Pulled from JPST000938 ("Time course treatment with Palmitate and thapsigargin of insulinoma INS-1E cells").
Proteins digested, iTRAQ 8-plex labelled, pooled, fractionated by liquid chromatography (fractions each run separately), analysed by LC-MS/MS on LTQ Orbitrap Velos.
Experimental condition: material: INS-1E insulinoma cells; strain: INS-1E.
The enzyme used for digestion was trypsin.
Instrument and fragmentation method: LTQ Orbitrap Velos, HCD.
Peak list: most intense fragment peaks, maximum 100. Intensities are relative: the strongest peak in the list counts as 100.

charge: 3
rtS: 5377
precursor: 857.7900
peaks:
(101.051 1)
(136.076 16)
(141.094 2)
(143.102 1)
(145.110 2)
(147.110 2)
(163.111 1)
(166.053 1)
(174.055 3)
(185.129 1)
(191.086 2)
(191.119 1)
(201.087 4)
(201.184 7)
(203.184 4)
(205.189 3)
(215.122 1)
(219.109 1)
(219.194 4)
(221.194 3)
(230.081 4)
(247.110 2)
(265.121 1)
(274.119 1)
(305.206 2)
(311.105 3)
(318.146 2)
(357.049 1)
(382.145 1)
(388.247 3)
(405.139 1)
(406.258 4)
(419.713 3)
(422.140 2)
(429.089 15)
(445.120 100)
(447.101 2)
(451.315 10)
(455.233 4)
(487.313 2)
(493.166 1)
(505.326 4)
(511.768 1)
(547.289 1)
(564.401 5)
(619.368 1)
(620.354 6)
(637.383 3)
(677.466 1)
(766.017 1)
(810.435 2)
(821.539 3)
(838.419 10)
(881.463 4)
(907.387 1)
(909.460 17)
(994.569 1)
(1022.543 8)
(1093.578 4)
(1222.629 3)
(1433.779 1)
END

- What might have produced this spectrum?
  1. [+304.2054]-TVDW[+31.9898]ALAEYM[+15.9949]AFGSLLK[+304.2054]: 90%

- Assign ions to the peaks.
  136.076 = immonium Y; 305.206 = cleaved tag; 382.145 = internal YM[+15.9949]A; 405.139 = internal DW[+31.9898]A; 406.258 = b1; 451.315 = y1; 487.313 = b2-H2O; 505.326 = b2; 564.401 = y2; 620.354 = b3; 810.435 = a4; 821.539 = y5; 838.419 = b4; 881.463 = a5; 909.460 = b5; 1022.543 = b6; 1093.578 = b7; 1222.629 = b8

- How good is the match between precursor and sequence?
  The expected m/z is 857.7923, making the error -2.7 ppm.